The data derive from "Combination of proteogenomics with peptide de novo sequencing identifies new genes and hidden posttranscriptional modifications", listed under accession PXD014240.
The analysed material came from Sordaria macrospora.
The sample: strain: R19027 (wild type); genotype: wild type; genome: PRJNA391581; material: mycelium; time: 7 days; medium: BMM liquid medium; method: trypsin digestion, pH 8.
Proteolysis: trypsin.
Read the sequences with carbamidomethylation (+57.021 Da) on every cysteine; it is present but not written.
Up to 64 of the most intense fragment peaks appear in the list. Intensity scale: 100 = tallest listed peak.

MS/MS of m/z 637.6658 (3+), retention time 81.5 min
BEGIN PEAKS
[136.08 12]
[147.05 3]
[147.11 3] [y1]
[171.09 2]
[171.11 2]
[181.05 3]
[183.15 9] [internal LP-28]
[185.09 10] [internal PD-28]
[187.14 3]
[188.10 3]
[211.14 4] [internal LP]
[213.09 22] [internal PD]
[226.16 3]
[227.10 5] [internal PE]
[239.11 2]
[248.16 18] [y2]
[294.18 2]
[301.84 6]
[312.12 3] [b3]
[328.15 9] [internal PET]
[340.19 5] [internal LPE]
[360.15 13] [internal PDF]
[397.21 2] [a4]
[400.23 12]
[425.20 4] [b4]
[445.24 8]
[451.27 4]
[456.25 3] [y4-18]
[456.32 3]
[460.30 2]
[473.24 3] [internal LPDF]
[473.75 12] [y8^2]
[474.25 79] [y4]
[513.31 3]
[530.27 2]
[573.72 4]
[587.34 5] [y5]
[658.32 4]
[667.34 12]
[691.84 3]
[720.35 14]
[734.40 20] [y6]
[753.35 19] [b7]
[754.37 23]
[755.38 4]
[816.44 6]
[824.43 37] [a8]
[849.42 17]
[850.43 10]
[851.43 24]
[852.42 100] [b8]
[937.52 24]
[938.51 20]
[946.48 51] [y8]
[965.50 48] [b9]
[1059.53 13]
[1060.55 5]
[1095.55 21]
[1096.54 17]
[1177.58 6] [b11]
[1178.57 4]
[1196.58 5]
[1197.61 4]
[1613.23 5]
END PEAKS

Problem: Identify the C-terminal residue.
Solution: Lysine, symbol K.

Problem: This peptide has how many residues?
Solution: Residues: 17.

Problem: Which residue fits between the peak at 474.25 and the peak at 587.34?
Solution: Spacing 113.09 -> leucine or isoleucine (L/I), residue mass 113.08.

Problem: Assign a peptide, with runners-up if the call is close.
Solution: [Gln->pyro-Glu]-QAEIDRGVLPDFLPETK (firm)